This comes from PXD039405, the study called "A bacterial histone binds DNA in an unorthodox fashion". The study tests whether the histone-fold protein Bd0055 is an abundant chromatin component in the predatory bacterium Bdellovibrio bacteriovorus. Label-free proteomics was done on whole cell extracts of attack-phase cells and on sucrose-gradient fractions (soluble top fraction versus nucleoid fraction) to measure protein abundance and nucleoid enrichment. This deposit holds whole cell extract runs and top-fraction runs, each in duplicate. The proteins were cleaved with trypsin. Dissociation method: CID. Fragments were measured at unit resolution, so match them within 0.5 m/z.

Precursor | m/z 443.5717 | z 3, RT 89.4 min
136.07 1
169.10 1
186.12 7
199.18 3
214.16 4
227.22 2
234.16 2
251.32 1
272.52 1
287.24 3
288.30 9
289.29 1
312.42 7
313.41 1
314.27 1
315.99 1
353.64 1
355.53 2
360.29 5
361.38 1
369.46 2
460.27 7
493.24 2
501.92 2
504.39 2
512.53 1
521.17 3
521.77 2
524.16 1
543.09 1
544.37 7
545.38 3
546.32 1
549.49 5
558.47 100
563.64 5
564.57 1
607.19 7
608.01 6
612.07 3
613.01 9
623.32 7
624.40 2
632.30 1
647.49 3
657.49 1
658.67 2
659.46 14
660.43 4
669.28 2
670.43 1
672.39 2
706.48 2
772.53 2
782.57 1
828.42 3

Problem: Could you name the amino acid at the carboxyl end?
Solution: Arginine, R.

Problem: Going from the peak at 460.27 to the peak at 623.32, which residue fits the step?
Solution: The spacing comes out at 163.05. That corresponds to tyrosine (Y), residue mass 163.06.

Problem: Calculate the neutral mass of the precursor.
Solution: From (m/z − 1.00728) × 3 we get 1327.693 Da.

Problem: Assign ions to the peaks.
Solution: y2 +IR (288.30), y4 +GD (460.27), y5 +Y (623.32), y5++ (312.42), y9++ (558.47), b2 +NV (214.16), a2 (186.12), y5 M+1 (624.40)

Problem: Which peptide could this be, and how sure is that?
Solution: NVLHLEYGDIR
Assignment confidence: firm
Runners-up: none

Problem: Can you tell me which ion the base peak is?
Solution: The peak at m/z 558.47 is the ion y9++, which here means the last 9 residues (LHLEYGDIR), charge 2+.